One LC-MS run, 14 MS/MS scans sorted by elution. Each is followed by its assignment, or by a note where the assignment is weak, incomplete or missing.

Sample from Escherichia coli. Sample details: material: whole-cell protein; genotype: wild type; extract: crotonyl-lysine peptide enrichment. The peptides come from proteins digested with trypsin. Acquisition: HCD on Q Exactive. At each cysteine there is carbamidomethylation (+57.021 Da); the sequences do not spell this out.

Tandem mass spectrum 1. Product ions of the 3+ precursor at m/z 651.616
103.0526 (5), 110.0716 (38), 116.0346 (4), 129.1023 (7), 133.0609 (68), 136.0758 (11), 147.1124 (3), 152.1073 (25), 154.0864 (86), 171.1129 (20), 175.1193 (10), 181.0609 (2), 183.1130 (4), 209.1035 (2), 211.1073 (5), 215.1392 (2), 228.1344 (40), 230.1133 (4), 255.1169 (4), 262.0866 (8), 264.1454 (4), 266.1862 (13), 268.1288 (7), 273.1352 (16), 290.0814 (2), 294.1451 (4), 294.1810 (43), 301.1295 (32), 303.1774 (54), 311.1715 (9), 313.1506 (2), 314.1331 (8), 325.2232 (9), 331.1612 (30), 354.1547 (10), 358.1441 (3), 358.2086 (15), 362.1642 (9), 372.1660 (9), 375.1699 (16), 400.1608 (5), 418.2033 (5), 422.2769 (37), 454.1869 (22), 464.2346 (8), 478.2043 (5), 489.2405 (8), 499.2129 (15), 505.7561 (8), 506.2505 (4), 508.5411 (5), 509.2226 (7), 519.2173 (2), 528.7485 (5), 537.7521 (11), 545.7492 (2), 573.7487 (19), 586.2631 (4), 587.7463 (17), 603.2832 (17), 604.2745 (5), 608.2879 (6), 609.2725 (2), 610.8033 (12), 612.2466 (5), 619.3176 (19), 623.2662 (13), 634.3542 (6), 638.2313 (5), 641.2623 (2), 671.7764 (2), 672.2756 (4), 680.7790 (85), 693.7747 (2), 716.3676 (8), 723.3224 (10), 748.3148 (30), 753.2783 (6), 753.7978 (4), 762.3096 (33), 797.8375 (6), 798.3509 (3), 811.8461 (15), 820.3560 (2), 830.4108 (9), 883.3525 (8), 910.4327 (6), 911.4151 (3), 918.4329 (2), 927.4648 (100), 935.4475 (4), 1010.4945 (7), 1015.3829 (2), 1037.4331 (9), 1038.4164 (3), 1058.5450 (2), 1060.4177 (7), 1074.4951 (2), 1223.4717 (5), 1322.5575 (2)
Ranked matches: unknown

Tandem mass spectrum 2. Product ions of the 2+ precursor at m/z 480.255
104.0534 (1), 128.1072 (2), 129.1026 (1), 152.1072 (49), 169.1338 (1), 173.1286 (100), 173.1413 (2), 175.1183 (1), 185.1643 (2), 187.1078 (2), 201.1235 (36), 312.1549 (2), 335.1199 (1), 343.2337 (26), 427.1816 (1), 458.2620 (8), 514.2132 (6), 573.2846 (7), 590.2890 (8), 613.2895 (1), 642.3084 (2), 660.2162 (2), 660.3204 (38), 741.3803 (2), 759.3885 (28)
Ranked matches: {"SLVSDDK[Crotonyl]K": "95%"}
Theoretical neutral mass: 958.4971 Da; Protein's organism: Escherichia coli; Residues the ladder does not order: S1-L2, K7-K8
Peak identities: y1-H2O (129.1026), a2 (173.1286), int. VS (187.1078), b2 (201.1235), int. DK[Crotonyl] (312.1549), y2 (343.2337), int. DDK[Crotonyl] (427.1816), y3 (458.2620), int. SDDK[Crotonyl] (514.2132), y4 (573.2846), y5-H2O (642.3084), y5 (660.3204), y6-H2O (741.3803), y6 (759.3885)

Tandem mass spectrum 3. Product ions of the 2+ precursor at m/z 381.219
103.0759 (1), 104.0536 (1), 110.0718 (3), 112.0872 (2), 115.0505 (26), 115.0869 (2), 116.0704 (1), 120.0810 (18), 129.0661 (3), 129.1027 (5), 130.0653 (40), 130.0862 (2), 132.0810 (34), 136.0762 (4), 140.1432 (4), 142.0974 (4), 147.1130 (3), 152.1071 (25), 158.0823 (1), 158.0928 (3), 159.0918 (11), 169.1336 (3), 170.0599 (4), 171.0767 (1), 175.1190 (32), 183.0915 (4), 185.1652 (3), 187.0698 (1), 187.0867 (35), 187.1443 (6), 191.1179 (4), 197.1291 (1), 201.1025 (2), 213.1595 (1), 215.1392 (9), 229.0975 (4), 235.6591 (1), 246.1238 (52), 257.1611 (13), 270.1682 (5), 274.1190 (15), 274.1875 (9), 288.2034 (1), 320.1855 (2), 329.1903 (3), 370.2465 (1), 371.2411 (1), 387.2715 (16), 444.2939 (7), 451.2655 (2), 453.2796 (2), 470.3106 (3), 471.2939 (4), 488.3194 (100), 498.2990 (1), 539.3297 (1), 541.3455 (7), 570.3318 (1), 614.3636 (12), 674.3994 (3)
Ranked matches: unknown

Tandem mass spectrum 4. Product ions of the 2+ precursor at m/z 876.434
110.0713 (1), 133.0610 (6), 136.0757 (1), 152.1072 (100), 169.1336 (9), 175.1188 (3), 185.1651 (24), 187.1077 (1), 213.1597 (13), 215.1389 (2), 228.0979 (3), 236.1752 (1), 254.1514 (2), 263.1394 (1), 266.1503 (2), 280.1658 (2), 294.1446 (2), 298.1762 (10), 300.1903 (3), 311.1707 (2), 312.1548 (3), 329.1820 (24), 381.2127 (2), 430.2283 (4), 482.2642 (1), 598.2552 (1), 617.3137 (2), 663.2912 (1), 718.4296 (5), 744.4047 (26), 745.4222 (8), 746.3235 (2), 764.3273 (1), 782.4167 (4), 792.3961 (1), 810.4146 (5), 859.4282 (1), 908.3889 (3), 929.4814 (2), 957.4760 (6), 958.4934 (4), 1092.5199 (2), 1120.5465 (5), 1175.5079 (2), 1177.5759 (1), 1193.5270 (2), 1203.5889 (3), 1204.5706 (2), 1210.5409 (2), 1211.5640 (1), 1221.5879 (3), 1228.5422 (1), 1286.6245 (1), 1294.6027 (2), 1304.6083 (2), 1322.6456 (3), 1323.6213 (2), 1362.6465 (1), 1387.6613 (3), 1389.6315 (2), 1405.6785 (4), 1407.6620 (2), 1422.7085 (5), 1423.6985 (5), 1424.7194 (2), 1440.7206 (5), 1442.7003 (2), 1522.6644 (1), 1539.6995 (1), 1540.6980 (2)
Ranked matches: no reliable match

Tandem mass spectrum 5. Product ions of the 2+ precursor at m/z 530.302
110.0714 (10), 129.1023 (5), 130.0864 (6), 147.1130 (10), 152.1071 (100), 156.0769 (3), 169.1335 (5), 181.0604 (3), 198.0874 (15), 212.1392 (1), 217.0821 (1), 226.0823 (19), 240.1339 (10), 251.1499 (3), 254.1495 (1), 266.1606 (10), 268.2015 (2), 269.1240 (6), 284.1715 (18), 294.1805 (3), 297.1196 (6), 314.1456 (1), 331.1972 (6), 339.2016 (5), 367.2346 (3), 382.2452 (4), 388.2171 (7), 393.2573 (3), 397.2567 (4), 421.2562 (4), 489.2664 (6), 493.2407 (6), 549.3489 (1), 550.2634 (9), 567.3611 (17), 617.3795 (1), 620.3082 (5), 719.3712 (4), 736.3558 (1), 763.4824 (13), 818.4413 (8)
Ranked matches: unknown

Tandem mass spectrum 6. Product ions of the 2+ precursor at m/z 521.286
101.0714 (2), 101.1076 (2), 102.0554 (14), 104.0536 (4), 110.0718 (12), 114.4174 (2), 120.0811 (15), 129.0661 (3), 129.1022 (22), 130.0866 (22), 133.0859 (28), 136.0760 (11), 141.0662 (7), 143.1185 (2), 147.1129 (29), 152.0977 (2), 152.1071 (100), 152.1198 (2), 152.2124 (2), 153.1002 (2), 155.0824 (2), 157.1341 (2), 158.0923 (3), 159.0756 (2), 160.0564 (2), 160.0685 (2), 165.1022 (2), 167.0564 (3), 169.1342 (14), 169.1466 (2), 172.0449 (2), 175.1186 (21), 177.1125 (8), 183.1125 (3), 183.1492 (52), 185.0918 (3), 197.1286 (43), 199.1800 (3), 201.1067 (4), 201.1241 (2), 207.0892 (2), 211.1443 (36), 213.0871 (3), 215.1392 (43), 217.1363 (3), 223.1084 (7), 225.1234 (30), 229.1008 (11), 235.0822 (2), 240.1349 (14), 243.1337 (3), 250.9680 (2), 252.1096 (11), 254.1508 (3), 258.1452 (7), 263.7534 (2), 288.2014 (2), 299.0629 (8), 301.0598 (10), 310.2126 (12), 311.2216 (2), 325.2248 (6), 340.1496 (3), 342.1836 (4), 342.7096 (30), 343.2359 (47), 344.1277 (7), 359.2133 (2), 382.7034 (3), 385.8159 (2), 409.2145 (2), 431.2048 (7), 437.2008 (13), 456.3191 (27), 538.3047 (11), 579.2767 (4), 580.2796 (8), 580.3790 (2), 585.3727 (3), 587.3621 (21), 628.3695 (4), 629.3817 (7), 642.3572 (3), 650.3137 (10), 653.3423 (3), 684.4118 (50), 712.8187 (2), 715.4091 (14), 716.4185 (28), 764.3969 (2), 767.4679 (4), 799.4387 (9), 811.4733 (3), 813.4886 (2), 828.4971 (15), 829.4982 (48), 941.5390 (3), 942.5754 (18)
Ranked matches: {"ELDPMIK[Crotonyl]K": "95%"}
Theoretical neutral mass: 1040.5576 Da; Protein's organism: Escherichia coli; Residues the ladder does not order: E1-L2
Peak identities: imm K (101.1076), a1 (102.0554), imm M (104.0536), y1-H2O (129.1022), y1-NH3 (130.0866), y1 (147.1129), a2 (215.1392), b2-H2O (225.1234), b2 (243.1337), y2-H2O (325.2248), b3-H2O (340.1496), int. PMI (342.1836), y5++ (342.7096), y2 (343.2359), int. DPM (344.1277), b4-H2O (437.2008), y3 (456.3191), int. PMIK[Crotonyl] (538.3047), y4 (587.3621), y5 (684.4118), y6 (799.4387)

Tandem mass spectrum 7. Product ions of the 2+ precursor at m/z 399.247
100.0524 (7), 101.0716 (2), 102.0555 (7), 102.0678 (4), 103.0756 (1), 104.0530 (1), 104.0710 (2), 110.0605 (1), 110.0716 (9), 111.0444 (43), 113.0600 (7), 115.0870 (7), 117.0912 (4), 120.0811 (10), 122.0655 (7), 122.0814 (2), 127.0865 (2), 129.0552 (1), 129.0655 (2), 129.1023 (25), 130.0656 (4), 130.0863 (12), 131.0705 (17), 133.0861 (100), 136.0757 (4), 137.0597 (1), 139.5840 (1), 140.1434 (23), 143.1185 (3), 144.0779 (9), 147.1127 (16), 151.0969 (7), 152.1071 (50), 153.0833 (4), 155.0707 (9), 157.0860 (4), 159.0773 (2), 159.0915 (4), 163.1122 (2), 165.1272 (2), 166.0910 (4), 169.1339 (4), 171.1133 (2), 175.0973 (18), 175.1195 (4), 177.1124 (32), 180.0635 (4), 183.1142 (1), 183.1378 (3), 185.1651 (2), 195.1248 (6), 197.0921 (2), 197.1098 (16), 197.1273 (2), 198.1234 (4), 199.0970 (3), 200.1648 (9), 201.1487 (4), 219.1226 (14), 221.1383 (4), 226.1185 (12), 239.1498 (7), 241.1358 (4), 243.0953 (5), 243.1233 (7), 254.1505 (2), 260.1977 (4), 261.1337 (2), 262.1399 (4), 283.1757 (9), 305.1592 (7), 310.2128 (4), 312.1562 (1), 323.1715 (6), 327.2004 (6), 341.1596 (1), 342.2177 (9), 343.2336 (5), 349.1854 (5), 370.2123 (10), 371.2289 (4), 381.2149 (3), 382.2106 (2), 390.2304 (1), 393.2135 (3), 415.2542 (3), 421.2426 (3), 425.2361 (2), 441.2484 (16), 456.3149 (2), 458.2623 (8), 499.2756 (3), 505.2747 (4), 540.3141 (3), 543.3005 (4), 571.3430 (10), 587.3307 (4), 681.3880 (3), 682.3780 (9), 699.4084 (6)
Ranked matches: unidentified

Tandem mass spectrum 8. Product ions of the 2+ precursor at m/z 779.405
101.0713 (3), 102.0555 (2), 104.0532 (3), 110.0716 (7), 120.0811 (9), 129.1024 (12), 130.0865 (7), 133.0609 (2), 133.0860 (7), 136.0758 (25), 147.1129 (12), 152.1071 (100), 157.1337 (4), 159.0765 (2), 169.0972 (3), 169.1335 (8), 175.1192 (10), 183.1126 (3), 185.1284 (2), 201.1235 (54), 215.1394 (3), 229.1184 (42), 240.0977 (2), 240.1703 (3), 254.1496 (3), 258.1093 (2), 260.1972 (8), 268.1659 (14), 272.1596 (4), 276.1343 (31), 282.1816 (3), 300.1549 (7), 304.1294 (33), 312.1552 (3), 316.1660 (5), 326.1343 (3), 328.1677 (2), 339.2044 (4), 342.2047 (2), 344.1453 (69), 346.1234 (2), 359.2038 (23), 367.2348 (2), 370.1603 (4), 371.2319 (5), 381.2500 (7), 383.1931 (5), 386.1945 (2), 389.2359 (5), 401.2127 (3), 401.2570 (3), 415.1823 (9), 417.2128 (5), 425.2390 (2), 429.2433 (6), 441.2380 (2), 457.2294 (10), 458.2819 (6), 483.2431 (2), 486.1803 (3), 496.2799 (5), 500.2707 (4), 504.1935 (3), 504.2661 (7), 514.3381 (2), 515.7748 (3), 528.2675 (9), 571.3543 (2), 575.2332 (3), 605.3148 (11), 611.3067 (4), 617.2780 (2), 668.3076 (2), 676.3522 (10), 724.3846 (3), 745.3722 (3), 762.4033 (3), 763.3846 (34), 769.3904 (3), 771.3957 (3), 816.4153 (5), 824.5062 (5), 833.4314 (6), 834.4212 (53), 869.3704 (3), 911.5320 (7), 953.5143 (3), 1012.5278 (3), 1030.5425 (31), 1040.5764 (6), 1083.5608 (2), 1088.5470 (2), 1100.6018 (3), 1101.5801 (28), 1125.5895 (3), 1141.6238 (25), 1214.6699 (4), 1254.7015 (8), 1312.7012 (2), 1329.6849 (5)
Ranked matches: unassigned

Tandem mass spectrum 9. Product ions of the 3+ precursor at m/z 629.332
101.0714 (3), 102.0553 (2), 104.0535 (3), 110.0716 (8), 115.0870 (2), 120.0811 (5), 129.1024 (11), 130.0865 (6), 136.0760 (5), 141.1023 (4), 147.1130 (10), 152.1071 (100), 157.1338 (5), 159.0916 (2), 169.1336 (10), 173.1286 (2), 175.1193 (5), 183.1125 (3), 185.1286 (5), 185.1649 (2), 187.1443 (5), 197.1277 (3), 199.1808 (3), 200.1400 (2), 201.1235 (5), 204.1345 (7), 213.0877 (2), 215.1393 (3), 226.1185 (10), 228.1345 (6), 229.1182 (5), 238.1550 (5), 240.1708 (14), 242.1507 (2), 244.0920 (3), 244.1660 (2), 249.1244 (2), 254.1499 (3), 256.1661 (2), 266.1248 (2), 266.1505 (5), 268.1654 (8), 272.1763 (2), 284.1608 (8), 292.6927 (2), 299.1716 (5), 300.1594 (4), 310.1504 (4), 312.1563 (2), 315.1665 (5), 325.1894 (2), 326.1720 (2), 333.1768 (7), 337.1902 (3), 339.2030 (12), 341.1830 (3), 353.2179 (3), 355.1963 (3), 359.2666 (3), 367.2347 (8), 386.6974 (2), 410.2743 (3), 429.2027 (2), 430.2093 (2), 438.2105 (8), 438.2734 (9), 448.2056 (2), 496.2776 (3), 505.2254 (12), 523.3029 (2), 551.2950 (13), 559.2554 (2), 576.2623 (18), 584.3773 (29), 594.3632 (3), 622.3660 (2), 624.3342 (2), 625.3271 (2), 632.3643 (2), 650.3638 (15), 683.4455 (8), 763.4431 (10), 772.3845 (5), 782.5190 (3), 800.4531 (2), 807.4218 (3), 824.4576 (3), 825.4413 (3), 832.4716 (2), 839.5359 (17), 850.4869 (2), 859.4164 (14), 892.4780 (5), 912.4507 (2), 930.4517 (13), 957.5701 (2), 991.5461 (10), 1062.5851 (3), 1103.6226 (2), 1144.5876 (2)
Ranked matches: not identified

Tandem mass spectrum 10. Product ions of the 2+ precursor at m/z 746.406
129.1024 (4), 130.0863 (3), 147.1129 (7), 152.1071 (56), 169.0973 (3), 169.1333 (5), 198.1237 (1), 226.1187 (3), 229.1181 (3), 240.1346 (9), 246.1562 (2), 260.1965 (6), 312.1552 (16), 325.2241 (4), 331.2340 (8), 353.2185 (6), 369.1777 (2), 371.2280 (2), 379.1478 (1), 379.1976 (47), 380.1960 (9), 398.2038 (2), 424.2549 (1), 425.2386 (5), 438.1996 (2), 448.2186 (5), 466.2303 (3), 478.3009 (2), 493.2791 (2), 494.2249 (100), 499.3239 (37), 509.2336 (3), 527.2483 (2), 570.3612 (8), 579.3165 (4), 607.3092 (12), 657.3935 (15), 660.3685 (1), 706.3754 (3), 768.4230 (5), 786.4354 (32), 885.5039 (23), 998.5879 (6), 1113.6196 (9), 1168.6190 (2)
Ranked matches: unknown

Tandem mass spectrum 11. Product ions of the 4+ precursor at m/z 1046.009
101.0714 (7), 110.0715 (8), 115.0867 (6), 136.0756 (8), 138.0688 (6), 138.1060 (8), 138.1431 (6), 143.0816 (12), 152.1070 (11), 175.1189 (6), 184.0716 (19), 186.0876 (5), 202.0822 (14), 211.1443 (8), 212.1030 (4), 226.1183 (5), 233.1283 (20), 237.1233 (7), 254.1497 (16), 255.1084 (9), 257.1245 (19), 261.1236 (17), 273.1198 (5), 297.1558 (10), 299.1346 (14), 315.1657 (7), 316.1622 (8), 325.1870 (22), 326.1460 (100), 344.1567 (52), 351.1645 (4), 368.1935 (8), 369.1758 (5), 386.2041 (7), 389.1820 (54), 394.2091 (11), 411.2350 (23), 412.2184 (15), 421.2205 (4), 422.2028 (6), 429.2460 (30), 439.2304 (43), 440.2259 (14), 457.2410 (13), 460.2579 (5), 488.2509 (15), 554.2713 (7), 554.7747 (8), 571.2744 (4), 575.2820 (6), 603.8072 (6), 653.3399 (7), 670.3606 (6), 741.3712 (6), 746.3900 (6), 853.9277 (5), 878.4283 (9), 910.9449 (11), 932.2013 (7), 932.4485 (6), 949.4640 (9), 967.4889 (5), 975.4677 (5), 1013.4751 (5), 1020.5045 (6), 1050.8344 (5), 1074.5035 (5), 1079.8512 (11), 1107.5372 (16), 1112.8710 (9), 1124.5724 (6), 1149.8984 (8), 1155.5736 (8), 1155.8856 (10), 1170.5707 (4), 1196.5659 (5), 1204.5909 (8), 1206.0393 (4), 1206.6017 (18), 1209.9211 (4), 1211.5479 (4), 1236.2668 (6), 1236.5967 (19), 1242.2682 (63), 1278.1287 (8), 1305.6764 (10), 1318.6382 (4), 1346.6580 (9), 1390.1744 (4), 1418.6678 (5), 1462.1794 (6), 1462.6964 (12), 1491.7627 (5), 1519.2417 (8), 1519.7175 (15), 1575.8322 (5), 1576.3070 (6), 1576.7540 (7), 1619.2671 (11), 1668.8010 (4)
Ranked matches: none found

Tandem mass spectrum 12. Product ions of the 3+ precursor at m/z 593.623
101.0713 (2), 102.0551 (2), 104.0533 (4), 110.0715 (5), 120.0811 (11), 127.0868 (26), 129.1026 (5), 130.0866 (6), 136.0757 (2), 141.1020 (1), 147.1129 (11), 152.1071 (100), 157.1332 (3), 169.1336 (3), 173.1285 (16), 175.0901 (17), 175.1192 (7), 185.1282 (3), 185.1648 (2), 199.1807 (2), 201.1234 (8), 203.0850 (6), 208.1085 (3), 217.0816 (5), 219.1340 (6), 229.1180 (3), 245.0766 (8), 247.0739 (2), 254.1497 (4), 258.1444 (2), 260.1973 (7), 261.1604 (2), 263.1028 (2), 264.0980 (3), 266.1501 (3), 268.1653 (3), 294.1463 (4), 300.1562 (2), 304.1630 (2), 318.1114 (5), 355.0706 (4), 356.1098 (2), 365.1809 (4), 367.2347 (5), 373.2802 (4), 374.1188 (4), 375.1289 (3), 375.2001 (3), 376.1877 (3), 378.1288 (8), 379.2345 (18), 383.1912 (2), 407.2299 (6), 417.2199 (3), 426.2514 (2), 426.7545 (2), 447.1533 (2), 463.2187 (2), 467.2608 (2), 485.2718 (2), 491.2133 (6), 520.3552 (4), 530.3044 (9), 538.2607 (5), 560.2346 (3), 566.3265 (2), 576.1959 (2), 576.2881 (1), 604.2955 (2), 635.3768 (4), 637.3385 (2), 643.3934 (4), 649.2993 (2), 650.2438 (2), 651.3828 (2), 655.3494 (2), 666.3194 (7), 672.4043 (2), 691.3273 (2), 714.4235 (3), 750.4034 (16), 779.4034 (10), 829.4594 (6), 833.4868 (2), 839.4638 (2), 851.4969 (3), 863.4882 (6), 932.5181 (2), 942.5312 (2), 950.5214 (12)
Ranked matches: unassigned

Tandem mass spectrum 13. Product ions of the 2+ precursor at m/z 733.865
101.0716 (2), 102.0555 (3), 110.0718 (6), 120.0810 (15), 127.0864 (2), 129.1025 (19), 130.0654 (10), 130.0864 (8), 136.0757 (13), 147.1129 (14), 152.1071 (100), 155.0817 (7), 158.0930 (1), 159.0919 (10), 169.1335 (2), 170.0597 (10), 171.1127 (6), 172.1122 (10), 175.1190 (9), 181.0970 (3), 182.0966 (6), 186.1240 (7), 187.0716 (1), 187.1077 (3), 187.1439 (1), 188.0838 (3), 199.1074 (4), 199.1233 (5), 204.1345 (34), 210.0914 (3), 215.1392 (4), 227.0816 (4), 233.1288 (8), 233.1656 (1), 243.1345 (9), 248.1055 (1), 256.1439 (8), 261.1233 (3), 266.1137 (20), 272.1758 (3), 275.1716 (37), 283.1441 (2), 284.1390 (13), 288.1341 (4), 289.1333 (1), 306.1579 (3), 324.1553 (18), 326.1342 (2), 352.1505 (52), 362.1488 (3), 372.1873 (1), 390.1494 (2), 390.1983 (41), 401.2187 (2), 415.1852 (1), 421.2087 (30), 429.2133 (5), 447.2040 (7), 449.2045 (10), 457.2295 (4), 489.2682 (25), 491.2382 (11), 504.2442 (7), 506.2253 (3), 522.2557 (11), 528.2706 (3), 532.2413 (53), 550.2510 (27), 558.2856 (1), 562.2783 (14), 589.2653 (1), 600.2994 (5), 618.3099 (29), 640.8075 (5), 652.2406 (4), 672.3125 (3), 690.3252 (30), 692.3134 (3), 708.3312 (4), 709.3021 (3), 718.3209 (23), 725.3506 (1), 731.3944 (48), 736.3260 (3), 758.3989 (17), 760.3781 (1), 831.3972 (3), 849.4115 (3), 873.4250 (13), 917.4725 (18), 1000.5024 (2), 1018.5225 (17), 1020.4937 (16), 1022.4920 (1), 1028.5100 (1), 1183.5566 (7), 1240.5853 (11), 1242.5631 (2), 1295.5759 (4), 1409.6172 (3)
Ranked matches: unknown

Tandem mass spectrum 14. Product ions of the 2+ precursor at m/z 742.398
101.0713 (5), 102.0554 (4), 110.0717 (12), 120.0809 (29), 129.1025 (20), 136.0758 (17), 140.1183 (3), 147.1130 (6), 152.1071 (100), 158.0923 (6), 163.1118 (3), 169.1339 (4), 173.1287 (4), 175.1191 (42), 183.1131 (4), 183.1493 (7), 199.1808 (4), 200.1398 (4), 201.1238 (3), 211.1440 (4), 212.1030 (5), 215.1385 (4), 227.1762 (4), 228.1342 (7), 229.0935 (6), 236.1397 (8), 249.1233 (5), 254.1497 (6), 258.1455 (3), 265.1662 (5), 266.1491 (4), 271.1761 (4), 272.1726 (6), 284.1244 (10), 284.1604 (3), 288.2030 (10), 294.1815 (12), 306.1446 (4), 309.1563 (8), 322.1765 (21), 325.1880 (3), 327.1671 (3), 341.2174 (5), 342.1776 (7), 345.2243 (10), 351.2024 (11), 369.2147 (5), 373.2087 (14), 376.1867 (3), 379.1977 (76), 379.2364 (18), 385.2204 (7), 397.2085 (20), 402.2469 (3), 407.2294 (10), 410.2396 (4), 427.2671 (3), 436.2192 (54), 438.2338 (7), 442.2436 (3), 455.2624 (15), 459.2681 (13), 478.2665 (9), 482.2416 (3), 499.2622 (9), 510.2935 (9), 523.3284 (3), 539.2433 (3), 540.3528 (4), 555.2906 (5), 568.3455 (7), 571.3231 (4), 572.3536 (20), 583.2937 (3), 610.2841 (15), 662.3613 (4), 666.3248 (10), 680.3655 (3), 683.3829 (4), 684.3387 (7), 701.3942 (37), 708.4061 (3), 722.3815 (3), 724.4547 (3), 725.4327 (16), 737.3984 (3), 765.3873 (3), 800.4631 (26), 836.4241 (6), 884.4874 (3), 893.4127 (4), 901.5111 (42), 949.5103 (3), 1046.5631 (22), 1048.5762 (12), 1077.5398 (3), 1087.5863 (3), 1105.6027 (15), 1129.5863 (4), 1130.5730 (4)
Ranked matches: none found